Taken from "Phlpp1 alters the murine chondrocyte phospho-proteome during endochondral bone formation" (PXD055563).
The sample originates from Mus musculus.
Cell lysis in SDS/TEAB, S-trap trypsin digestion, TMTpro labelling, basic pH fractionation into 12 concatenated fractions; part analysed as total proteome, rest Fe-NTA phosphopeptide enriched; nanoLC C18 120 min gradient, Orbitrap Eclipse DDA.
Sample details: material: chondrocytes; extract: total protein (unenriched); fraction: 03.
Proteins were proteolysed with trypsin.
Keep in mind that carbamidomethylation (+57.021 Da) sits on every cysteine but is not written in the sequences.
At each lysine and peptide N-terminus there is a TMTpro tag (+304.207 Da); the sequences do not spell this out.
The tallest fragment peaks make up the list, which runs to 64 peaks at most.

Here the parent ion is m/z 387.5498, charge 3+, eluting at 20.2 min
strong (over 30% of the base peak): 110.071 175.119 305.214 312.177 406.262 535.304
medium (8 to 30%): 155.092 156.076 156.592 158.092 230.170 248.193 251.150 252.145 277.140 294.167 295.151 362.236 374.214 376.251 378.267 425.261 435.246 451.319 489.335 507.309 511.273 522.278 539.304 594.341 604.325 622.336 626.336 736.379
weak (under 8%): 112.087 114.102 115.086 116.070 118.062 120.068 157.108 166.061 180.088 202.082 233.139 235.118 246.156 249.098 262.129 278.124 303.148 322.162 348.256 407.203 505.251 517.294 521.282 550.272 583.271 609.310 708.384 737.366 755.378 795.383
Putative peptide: TESNIHR (99%)
Modifications: only the fixed ones
Formula: C42[13C]7H82N14[15N]2O16
Theoretical neutral mass: 1159.6270 Da
Precursor mass error: +0.5 ppm
Matched intensity: 69%
Backbone bonds with an ion: 6 of 6
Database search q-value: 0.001
Protein match: Pigment epithelium-derived factor (SERPINF1, Q95121)
Protein positions: 98-104
Organism: Bos taurus
Measured neutral mass: 1159.628 Da
Order taken from the database: none
Labelled peaks: 175.119 -> y1, 312.177 -> y2, 156.592 -> y2++, 425.261 -> y3, 539.304 -> y4, 626.336 -> y5, 755.378 -> y6, 406.262 -> b1, 535.304 -> b2, 622.336 -> b3, 736.379 -> b4, 157.108 -> y1-H2O, 158.092 -> y1-NH3, 294.167 -> y2-H2O, 295.151 -> y2-NH3, 522.278 -> y4-NH3, 609.310 -> y5-NH3, 737.366 -> y6-H2O, 517.294 -> b2-H2O, 604.325 -> b3-H2O, 378.267 -> a1, 507.309 -> a2, 594.341 -> a3, 708.384 -> a4, 202.082 -> int. SN, 251.150 -> int. IH, 110.071 -> immonium H, 112.087 -> immonium R-NH3, 305.214 -> tag ion